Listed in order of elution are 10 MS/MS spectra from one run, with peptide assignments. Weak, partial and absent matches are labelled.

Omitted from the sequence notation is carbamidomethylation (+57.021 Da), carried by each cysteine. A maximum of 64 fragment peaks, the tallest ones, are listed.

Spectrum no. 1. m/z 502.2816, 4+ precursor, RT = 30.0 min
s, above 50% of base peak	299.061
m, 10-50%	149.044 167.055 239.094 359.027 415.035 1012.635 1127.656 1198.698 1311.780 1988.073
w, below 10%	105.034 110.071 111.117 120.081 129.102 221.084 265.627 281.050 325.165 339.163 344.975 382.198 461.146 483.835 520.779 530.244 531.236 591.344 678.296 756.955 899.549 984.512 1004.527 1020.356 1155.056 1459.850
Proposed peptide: QGPQHFIADLSKKQRPR - highly likely
Modifications: none
Theoretical neutral mass: 2005.0970 Da
Backbone bonds with an ion: 5 of 16
Order taken from the database: Q1-F6, S11-R17
Peak identities: [(899.549, "y7"), (1012.635, "y8"), (1127.656, "y9"), (1198.698, "y10"), (1311.780, "y11"), (591.344, "y10-NH3^2+"), (530.244, "b5-H2O"), (265.627, "b5-H2O^2+"), (678.296, "b6-NH3"), (339.163, "b6-H2O^2+"), (110.071, "Imm-H"), (120.081, "Imm-F")]

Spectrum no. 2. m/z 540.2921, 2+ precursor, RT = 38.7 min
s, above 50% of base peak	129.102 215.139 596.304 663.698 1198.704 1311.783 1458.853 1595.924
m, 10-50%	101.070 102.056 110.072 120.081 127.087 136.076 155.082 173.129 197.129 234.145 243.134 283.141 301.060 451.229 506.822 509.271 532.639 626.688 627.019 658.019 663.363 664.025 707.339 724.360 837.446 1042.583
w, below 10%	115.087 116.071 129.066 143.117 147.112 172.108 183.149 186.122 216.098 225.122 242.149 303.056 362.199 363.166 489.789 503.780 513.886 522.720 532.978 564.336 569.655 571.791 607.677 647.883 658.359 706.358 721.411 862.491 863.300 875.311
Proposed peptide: ELLQSFQSK - almost certain
Modifications: none
Theoretical neutral mass: 1078.5659 Da
Backbone bonds with an ion: 7 of 8
Order taken from the database: E1-L2
Peak identities: [(147.112, "y1"), (234.145, "y2"), (362.199, "y3"), (509.271, "y4"), (596.304, "y5"), (724.360, "y6"), (837.446, "y7"), (243.134, "b2"), (129.102, "y1-H2O"), (706.358, "y6-H2O"), (707.339, "y6-NH3"), (225.122, "b2-H2O"), (102.056, "a1"), (215.139, "a2"), (363.166, "int QSF"), (101.070, "Imm-Q"), (120.081, "Imm-F")]

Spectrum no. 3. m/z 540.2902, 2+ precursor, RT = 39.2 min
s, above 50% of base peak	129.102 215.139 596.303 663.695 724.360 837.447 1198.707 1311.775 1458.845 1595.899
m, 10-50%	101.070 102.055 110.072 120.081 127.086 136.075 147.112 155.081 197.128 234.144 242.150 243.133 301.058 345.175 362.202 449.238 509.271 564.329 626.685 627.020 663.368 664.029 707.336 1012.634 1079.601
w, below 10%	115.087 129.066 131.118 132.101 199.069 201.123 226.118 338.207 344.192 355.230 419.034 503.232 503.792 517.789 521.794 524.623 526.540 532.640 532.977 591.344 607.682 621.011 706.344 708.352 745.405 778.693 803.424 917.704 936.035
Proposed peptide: ELLQSFQSK - almost certain
Modifications: none
Theoretical neutral mass: 1078.5659 Da
Backbone bonds with an ion: 7 of 8
Order taken from the database: E1-L2
Peak identities: [(147.112, "y1"), (234.144, "y2"), (362.202, "y3"), (509.271, "y4"), (596.303, "y5"), (724.360, "y6"), (837.447, "y7"), (243.133, "b2"), (129.102, "y1-H2O"), (344.192, "y3-H2O"), (345.175, "y3-NH3"), (706.344, "y6-H2O"), (707.336, "y6-NH3"), (338.207, "b3-H2O"), (102.055, "a1"), (215.139, "a2"), (101.070, "Imm-Q"), (120.081, "Imm-F")]

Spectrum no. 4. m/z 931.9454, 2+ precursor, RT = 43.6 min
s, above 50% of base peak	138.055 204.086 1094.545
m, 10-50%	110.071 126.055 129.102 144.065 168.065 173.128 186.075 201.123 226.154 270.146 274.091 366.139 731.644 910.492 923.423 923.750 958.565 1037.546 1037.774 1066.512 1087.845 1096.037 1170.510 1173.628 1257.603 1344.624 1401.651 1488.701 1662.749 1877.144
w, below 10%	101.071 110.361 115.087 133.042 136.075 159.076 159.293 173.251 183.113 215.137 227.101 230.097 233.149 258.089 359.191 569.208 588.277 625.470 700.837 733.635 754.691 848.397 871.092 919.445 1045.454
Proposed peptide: VTSSSGSYGGVRGGSFSGTL - highly likely
Modifications: none
Theoretical neutral mass: 1861.8806 Da
Backbone bonds with an ion: 8 of 19
Order taken from the database: V1-T2, G10-G18, T19-L20
Peak identities: [(233.149, "y2"), (1037.546, "y11"), (1094.545, "y12"), (1257.603, "y13"), (1344.624, "y14"), (1401.651, "y15"), (1488.701, "y16"), (1662.749, "y18"), (201.123, "b2"), (215.137, "y2-H2O"), (359.191, "y4-H2O"), (183.113, "b2-H2O"), (270.146, "b3-H2O"), (173.128, "a2"), (923.423, "precursor-NH3^2+"), (136.075, "Imm-Y")]

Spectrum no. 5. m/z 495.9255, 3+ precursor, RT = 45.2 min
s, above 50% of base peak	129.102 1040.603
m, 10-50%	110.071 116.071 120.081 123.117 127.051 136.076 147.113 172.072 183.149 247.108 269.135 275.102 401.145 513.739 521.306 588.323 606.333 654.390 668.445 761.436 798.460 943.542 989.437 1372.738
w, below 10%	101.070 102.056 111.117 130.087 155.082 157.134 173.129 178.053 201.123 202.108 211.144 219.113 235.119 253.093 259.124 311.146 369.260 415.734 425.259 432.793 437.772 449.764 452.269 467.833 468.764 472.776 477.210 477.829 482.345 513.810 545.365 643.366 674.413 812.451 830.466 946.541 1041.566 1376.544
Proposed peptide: [-17.0265]-QYGNPLNKYIRH - almost certain
Modifications: cyclisation to pyroglutamate on the N-terminus
Theoretical neutral mass: 1484.7524 Da
Backbone bonds with an ion: 6 of 11
Order taken from the database: Q1-Y2, G3-N4, N7-K8, I10-H12
Peak identities: [(425.259, "y3"), (588.323, "y4"), (830.466, "y6"), (415.734, "y6^2+"), (943.542, "y7"), (1040.603, "y8"), (606.333, "y10^2+"), (275.102, "b2"), (247.108, "a2"), (101.070, "Imm-Q"), (110.071, "Imm-H"), (136.076, "Imm-Y")]

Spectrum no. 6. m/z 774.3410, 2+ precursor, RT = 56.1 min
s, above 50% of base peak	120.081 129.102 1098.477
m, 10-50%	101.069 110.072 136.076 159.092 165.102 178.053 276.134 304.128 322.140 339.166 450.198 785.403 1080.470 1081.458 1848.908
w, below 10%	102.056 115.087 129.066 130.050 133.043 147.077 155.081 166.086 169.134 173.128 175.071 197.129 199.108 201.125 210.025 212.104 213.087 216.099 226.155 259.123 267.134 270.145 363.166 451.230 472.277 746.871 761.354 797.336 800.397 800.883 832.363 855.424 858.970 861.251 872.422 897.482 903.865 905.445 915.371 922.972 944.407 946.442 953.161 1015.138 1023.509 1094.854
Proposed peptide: SSFQPGFGSAGGSNTF - almost certain
Modifications: none
Theoretical neutral mass: 1546.6688 Da
Backbone bonds with an ion: 8 of 15
Order taken from the database: P5-G6, G8-G12, S13-N14
Peak identities: [(166.086, "y1"), (267.134, "y2"), (797.336, "y9"), (944.407, "y10"), (1098.477, "y12"), (175.071, "b2"), (322.140, "b3"), (450.198, "b4"), (1080.470, "b12"), (363.166, "y3-H2O"), (1081.458, "y12-NH3"), (304.128, "b3-H2O"), (147.077, "a2"), (216.099, "int GSA"), (101.069, "Imm-Q"), (120.081, "Imm-F")]

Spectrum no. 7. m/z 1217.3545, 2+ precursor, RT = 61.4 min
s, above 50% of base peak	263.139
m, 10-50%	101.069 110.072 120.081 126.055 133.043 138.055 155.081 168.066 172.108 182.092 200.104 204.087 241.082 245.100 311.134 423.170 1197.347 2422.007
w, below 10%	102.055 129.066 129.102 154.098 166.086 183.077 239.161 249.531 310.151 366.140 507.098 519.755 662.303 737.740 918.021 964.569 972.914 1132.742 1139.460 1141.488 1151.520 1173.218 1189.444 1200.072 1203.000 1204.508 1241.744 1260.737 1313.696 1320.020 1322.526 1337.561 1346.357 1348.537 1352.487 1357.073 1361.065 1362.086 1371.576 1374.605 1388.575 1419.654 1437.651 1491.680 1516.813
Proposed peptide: unidentified

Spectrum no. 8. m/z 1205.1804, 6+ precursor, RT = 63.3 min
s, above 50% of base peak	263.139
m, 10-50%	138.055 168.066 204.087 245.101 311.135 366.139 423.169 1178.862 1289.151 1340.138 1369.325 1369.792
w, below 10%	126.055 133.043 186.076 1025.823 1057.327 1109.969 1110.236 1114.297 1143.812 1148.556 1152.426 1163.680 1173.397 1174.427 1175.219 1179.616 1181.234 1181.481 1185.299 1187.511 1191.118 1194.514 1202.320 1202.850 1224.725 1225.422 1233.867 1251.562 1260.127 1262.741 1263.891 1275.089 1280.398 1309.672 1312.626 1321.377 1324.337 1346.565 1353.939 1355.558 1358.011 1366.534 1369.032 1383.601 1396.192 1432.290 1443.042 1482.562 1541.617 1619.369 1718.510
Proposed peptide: no reliable match

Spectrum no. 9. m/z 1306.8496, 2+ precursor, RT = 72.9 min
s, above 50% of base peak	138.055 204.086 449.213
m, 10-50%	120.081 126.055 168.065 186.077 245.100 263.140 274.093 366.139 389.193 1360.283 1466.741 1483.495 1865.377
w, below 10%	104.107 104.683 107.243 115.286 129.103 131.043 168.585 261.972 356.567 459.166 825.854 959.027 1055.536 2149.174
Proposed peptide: unassigned

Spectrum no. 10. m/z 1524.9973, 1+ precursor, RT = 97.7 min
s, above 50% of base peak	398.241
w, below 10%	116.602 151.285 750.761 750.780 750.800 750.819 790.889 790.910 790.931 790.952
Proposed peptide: no reliable match

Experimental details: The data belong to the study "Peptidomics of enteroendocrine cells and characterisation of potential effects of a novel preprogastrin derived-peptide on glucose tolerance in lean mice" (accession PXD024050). Sampled organism(s): Mus musculus. FACS-sorted cells or tissue homogenised in 6 M guanidine HCl, 80% acetonitrile precipitation, HLB µElution SPE, reduction and alkylation; nano-flow LC-MS/MS on Q Exactive Plus, data-dependent acquisition, PEAKS identification. These are peptides measured without any protease digest.